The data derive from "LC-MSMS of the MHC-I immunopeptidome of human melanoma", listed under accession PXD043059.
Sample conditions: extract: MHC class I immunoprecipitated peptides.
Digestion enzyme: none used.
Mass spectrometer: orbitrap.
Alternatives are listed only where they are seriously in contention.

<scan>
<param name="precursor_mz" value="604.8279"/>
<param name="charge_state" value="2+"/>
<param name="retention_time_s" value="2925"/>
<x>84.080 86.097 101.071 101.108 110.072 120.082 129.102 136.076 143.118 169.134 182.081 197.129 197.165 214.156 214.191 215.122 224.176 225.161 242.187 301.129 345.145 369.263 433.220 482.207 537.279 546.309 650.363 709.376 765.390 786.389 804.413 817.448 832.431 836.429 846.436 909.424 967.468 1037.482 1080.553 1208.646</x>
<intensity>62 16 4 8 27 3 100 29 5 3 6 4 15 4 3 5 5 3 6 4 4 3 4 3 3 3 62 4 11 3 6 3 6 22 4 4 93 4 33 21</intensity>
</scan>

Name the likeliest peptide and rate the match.
KIMADIRAQY
Chance of being right: 99%

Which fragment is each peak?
{"y1+": 182.081, "y4+": 537.279, "y5+": 650.363, "y6+": 765.390, "y7+": 836.429, "y8+": 967.468, "y9+": 1080.553, "b2+": 242.187, "b2-H2O+": 224.176, "b2-NH3+": 225.161, "a1+": 101.108, "a2+": 214.191, "parent+": 1208.646, "imm(K-NH3)": 84.080, "imm(L/I)": 86.097, "imm(Q)": 101.071, "imm(Y)": 136.076}

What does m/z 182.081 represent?
The peak at m/z 182.081 comes from y1+, that is, the last residue (Y), charge 1+.

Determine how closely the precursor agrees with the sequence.
The theoretical value, m/z 604.8264, yields a relative error of +2.4 ppm.

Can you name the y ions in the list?
y1, y4, y5, y6, y7, y8 and y9.

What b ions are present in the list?
b2.